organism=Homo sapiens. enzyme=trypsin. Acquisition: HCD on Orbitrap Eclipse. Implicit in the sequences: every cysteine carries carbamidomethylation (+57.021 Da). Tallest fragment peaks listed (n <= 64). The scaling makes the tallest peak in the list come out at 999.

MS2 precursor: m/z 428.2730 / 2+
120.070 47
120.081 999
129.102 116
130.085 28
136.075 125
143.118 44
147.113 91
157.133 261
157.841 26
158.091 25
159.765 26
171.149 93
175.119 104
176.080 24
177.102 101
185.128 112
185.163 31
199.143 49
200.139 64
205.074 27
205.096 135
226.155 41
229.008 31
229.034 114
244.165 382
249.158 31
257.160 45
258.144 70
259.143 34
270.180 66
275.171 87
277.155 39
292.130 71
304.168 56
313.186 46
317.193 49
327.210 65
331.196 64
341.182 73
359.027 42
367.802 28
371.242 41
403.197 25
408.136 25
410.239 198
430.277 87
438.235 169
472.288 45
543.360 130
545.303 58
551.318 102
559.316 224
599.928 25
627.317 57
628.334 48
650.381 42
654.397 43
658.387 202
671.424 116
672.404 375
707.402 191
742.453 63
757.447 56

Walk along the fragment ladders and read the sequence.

The precursor ion (m/z 428.2730, charge 2+) has a neutral mass of 854.531 Da.

From a start of water plus a proton (19.018), the y ions read from the C-terminal end:
y1 175.119: +156.101 = R
y3 317.193: +142.074 = tentatively A + A
y4 430.277: +113.084 = L/I
y5 543.360: +113.083 = L/I
y6 671.424: +128.064 = Q
y7 742.453: +71.029 = A
Gap between the last y ion and the whole peptide (MH+): 113.09 = L/I

b ladder, starting at 1.007 for a proton, read from the N-terminus:
b2 185.128: +184.121 = a mass that would fit A + L/I
b3 313.186: +128.058 = Q

The steps fix LAQLL<142.074>R, where a mass stands for residues that they leave open. L is written for L/I.

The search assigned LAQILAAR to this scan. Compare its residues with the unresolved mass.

142.074 = AA (calculated 142.074)
Calculated mass 854.534 Da; observed 854.531 Da.

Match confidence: near certain
Fragment annotation:
175.12: y1+
317.19: y3+
430.28: y4+
543.36: y5+
671.42: y6+
742.45: y7+
185.13: b2+
313.19: b3+
158.09: y1-NH3+
654.40: y6-NH3+
157.13: a2+